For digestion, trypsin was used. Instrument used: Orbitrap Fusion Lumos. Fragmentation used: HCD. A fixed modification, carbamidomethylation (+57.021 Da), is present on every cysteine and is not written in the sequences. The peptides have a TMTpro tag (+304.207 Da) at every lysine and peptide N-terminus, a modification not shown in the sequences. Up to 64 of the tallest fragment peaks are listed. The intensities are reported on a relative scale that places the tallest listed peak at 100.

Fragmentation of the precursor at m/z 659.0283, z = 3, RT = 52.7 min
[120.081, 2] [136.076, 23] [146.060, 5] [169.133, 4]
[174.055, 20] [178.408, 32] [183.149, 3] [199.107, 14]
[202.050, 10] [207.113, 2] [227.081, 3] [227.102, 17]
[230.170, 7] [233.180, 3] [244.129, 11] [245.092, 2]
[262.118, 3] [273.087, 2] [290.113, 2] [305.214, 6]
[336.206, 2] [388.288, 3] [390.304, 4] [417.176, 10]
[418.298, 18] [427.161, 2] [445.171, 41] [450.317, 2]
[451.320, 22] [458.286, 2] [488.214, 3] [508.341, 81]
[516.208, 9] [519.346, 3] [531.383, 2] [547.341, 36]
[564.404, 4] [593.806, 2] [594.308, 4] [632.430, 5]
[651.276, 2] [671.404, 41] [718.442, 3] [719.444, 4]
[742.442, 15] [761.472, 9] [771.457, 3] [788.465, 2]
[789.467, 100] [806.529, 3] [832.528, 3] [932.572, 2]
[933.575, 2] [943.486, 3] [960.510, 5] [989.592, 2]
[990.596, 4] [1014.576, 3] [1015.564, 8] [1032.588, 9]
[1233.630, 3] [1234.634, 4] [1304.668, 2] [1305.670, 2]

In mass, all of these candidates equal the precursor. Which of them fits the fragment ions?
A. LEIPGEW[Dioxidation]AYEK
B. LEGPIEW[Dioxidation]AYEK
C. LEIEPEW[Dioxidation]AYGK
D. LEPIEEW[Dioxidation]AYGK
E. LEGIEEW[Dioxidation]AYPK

Option C.

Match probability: 0.90
Peak annotations: y(1)+ at 451.320; y(2)+ at 508.341; y(3)+ at 671.404; y(3)++ at 336.206; y(4)+ at 742.442; y(5)+ at 960.510; y(7)++ at 593.806; b(1)+ at 418.298; b(2)+ at 547.341; b(4)+ at 789.467; b(6)+ at 1015.564; b(7)+ at 1233.630; b(8)+ at 1304.668; y(5)-NH3+ at 943.486; b(4)-H2O+ at 771.457; a(1)+ at 390.304; a(2)+ at 519.346; a(3)+ at 632.430; a(4)+ at 761.472; internal EP-CO at 199.107; internal EP at 227.102; internal W[Dioxidation]A-CO at 262.118; internal W[Dioxidation]A at 290.113; internal PEW[Dioxidation]-H2O at 427.161; internal PEW[Dioxidation] at 445.171; internal PEW[Dioxidation]A at 516.208; imm Y at 136.076; whole tag at 305.214; b(8)+ M+1 at 1305.670